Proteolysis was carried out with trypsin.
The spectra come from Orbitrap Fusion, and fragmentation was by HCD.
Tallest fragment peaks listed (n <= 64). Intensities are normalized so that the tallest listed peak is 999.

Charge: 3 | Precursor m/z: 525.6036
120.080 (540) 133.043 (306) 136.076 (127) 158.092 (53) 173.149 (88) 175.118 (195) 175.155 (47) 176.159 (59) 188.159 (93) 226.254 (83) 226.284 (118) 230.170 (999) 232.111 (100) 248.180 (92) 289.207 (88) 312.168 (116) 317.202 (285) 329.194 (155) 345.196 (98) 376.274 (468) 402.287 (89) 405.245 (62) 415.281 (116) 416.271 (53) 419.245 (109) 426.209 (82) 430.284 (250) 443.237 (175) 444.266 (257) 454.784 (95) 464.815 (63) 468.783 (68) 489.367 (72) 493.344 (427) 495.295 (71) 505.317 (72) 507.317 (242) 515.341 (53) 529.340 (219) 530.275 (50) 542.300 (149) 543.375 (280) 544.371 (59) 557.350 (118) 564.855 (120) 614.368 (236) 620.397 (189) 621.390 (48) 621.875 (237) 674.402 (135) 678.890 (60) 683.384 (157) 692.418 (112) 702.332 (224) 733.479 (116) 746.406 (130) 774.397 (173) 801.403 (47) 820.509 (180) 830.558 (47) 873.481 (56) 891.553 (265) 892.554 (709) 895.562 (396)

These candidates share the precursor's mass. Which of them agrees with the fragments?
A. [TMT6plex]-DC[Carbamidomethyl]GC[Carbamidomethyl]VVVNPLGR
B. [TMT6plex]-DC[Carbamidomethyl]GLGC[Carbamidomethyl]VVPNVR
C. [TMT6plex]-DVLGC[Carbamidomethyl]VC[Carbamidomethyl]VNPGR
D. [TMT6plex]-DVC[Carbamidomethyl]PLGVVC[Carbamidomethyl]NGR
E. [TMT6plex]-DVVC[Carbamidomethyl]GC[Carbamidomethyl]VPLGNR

Option C: [TMT6plex]-DVLGC[Carbamidomethyl]VC[Carbamidomethyl]VNPGR.

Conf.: 99%
Fragment annotation:
ion	m/z
immonium C(cam)	133.043
y1-17	158.092
y1	175.118
intact tag	230.170
y3-17	312.168
a1	317.202
y3	329.194
b1	345.196
a2	416.271
y4-17	426.209
y4	443.237
b2	444.266
y5	542.300
b3	557.350
b4	614.368
y6	702.332
a5	746.406
b5	774.397
y7	801.403
b6	873.481